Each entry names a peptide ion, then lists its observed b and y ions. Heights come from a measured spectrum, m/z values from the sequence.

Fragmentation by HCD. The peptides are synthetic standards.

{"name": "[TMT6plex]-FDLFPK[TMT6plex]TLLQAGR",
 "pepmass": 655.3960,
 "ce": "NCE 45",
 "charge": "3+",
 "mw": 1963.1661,
 "peaks": {"175.119": [22, "y1"],"232.140": [6, "y2"],"303.178": [8, "y3"],"377.239": [12, "b1"],"431.236": [7, "y4"],"492.266": [100, "b2"],"544.320": [9, "y5"],"558.359": [1, "y8^2"],"603.868": [10, "b6^2"],"605.350": [45, "b3"],"606.885": [15, "y9^2"],"654.392": [13, "b7^2"],"657.404": [8, "y6"],"680.419": [5, "y10^2"],"710.934": [6, "b8^2"],"736.961": [3, "y11^2"],"752.418": [31, "b4"],"758.452": [11, "y7"],"767.476": [2, "b9^2"],"794.475": [1, "y12^2"],"831.505": [1, "b10^2"],"849.471": [1, "b5"],"895.534": [1, "b12^2"],"1115.710": [3, "y8"],"1212.763": [14, "y9"],"1359.831": [2, "y10"]}}

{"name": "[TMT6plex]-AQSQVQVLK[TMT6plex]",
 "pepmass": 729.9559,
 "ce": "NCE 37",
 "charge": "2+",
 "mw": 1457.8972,
 "peaks": {"301.207": [63, "b1"],"376.276": [100, "y1"],"429.266": [54, "b2"],"489.360": [63, "y2"],"516.298": [28, "b3"],"588.428": [35, "y3"],"644.357": [68, "b4"],"716.487": [43, "y4"],"743.425": [52, "b5"],"815.555": [24, "y5"],"871.484": [54, "b6"],"943.614": [10, "y6"],"970.552": [38, "b7"],"1030.646": [18, "y7"],"1083.636": [19, "b8"],"1158.704": [11, "y8"]}}

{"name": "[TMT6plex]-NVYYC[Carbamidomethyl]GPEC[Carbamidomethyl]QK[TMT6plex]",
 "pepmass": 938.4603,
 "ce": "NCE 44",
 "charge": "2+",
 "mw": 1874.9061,
 "peaks": {"344.213": [100, "b1"],"376.276": [23, "y1"],"443.282": [47, "b2"],"504.334": [8, "y2"],"606.345": [35, "b3"],"664.365": [10, "y3"],"769.408": [8, "b4"],"793.408": [2, "y4"],"890.460": [6, "y5"],"929.439": [4, "b5"],"947.482": [10, "y6"],"986.460": [2, "b6"],"1107.512": [4, "y7"]}}